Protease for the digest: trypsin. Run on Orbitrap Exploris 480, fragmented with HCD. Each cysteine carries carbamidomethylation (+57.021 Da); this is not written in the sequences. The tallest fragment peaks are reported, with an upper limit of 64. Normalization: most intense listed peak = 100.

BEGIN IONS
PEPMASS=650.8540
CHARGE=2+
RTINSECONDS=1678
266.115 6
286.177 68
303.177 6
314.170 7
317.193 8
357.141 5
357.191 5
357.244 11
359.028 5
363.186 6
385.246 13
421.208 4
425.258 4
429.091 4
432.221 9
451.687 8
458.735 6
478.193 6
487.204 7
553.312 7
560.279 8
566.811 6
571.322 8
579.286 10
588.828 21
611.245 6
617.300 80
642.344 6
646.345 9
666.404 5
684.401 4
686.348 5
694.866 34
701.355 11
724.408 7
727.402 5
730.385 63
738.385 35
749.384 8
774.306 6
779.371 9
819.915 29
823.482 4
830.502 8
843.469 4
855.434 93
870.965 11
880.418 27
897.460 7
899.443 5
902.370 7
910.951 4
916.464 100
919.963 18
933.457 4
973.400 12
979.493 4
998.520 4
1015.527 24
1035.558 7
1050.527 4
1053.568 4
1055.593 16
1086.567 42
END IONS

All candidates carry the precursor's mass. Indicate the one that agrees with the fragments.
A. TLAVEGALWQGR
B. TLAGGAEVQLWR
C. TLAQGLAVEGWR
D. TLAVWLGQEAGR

Option D, TLAVWLGQEAGR. Ion matches (b and y): 8 for A, 3 for B, 3 for C and 14 for D.

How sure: high, 99%
Matched peaks:
mz,ion
916.464,y8
617.300,y6
286.177,b3
730.385,y7
1086.567,y10
1015.527,y9
385.246,b4
432.221,y4
560.279,y5
571.322,b5
553.312,b5-H2O
458.735,y8++
642.344,prec-NH3++
303.177,y3
899.443,y8-NH3
357.191,int AVW
666.404,b6-H2O
998.520,b9
684.401,b6
Likely also present: TGHEDAYQAVTEAFDAAR/3 at m/z 651.30, with y3 317.193, y5 579.286, b6 611.245, b7 774.306, y7 779.371, y8 880.418, b8 902.370, b9 973.400, y10 1050.527